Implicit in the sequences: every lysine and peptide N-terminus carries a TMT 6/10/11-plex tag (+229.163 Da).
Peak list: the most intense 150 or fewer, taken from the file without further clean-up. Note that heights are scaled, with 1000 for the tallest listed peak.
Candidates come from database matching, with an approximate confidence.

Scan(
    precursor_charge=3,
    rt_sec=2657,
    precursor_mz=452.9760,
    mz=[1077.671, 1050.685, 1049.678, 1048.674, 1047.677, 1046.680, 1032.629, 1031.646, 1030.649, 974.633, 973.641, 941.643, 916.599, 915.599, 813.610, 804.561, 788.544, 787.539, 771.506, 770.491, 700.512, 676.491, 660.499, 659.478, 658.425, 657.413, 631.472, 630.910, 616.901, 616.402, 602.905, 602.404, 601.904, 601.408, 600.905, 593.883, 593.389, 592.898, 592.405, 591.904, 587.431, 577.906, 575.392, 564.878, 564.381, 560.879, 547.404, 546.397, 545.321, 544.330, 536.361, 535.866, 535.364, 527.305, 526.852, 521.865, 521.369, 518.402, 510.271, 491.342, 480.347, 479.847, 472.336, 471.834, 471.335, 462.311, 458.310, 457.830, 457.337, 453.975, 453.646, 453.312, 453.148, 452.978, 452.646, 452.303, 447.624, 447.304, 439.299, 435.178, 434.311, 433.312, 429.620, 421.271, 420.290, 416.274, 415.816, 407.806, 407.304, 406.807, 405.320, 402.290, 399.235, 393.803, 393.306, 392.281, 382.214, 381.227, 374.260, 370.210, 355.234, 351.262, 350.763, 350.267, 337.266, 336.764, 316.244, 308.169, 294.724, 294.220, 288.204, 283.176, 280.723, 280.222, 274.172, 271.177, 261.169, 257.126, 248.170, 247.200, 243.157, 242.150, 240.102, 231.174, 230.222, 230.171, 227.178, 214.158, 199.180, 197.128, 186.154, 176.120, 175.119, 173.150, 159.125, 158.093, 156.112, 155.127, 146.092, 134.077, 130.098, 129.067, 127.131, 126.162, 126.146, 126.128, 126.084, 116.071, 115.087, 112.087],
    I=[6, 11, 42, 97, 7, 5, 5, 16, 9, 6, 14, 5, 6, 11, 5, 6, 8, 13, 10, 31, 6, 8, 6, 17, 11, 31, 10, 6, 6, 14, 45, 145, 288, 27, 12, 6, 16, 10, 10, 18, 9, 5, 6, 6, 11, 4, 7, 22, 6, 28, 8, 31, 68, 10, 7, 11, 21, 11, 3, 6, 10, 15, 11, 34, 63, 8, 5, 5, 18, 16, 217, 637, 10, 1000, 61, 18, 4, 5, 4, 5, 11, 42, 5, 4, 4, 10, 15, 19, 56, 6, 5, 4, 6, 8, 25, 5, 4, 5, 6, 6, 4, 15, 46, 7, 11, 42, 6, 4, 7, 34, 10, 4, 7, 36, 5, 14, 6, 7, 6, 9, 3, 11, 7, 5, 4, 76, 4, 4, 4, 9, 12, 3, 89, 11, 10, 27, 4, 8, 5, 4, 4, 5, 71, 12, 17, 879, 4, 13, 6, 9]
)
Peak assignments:
y1+ +R	175.12
y2+ +I	288.20
y4+ +QQ	544.33
y5+ +L	657.41
y6+ +L	770.49
b1+ +K	587.43
b1++	294.22
b2+ +L	700.51
b2++	350.76
b3+ +L	813.61
b3++	407.30
b4+ +Q	941.64
b4++	471.34
b5++ +Q	535.36
b6++ +I	591.90
y1-NH3+	158.09
y2-NH3+	271.18
y3-NH3+	399.24
y4-NH3+	527.31
b5-NH3++	526.85
p-NH3+++	447.30
p+++	452.98
internal-LLQ	355.23
internal-LQQ	370.21
immonium R-NH3	112.09
whole tag	230.17
reporter	126.13
reporter	127.13
whole tag M+1	231.17
b1++ M+1	294.72
b2++ M+1	351.26
b3++ M+1	407.81
p+++ M+1	453.31
p+++ M+2	453.65
b4++ M+1	471.83
b4++ M+2	472.34
b5++ M+1	535.87
b6++ M+1	592.41
Suggested sequence: KLLQQIR
Match probability: 0.30
Other candidates: KILQQLR (confidence 0.30); KLIQQLR (confidence 0.30)

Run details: Organisms in this study: Homo sapiens and Rattus norvegicus. Enzyme: Arg-C. For these measurements the instrument was Orbitrap Fusion Lumos and fragmentation was done by HCD.